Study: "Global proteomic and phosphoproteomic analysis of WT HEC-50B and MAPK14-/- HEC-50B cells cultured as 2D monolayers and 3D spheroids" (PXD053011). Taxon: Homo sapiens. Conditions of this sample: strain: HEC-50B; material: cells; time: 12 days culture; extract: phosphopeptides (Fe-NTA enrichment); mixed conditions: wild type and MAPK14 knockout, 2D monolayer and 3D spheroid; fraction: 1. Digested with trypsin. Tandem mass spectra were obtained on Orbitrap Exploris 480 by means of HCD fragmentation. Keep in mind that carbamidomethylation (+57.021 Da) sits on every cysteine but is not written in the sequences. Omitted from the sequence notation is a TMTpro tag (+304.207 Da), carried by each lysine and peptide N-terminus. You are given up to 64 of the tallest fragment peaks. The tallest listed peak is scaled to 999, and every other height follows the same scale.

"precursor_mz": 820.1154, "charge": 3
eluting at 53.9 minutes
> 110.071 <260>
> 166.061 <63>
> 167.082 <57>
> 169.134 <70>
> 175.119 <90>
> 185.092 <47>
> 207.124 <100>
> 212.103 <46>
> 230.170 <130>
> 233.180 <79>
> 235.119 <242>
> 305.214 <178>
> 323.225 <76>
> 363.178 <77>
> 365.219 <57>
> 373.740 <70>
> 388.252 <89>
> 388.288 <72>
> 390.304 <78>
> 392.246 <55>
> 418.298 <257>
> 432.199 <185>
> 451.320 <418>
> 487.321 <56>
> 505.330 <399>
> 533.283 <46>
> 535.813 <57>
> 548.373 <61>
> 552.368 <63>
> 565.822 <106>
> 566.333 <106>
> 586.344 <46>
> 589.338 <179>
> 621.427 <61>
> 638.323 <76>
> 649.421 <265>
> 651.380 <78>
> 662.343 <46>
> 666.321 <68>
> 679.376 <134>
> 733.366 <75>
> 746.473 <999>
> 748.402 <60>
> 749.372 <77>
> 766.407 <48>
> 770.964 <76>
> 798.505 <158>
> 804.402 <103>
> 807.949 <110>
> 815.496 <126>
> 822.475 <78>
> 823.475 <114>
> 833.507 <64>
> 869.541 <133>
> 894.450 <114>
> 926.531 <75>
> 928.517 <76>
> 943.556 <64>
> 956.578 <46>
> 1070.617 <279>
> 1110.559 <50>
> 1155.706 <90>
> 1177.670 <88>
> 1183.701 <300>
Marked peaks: y1 (451.320); y2 (552.368); y3 (649.421); y4 (746.473); y4++ (373.740); y8++ (638.323); b1 (418.298); b2 (505.330); b5 (798.505); b6 (869.541); b7 (956.578); b9 (1070.617); b10 (1183.701); y5-H3PO4 (815.496); y6-H3PO4 (943.556); y8-H3PO4 (1177.670); y8-H3PO4++ (589.338); y16-H3PO4++ (928.517); b2-H2O (487.321); b14-H3PO4++ (807.949); a1 (390.304); a10 (1155.706); int. SP-H2O (167.082); int. SP (185.092); int. PH-CO (207.124); int. PH (235.119); int. PHQ (363.178); int. PPVA (365.219); imm H (110.071); tag ion (305.214)
Suggested sequence: LSPPVASGGIPHQS[Phospho]PPTK (99%)
Formula: C95[13C]14H179N24[15N]4O33P; Calculated monoisotopic mass: 2457.3278 Da; Precursor mass error: -1.4 ppm; Explained intensity: 66%; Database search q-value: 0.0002; Protein match: Msx2-interacting protein (SPEN, Q96T58); Residues: 2480-2497; Protein's organism: Homo sapiens; Observed mass: 2457.324 Da; Order taken from the database: P3-V5, P11-S14